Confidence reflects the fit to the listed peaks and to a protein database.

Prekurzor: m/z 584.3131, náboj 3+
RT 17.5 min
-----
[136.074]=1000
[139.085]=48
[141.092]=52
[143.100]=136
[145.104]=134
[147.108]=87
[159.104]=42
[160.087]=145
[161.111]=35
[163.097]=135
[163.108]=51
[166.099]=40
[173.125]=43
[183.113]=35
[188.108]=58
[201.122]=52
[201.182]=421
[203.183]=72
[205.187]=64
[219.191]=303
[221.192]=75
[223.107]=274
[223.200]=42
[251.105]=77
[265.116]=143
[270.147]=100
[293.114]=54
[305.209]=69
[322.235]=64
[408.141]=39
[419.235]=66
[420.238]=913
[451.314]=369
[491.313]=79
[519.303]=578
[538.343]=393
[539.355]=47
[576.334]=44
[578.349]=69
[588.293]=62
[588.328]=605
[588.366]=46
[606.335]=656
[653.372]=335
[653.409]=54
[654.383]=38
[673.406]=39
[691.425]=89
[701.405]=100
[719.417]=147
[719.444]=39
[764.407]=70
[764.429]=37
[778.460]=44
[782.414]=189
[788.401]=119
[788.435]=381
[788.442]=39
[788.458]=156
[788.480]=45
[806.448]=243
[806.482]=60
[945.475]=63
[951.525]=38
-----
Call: [iTRAQ8plex]-DVSLSYEDSK[iTRAQ8plex] (0.99)
PTMs: an iTRAQ 8-plex tag on the N-terminus and an iTRAQ 8-plex tag on K10
Elemental formula: C62[13C]14H123N17[15N]2O27
Theoretical neutral mass: 1749.9246 Da
Share of listed intensity explained: 60%
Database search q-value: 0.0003
From protein: ABC transporter ATP-binding protein (TEU_07860, A0A097QUU8)
Location: 331-340
Protein's organism: Thermococcus eurythermalis
Precursor neutral mass: 1749.917 Da
Residues whose order the peaks leave open: none
Ions assigned: 136.07 imm Y, 173.13 internal SL-CO, 183.11 internal SL-H2O, 201.12 internal SL, 305.21 cleaved tag, 420.24 b1, 451.31 y1, 491.31 a2, 519.30 b2, 538.34 y2, 588.33 b3-H2O, 606.34 b3, 653.37 y3, 691.43 a4, 701.41 b4-H2O, 719.42 b4, 764.41 y4-H2O, 782.41 y4, 788.44 b5-H2O, 806.45 b5, 945.48 y5

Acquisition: The sample material stems from Thermococcus eurythermalis. Sample details: strain: A501; material: cells; medium: Thermococcales rich medium; genome: CP008887-CP008888. Protease used: trypsin. The instrument was TripleTOF 5600.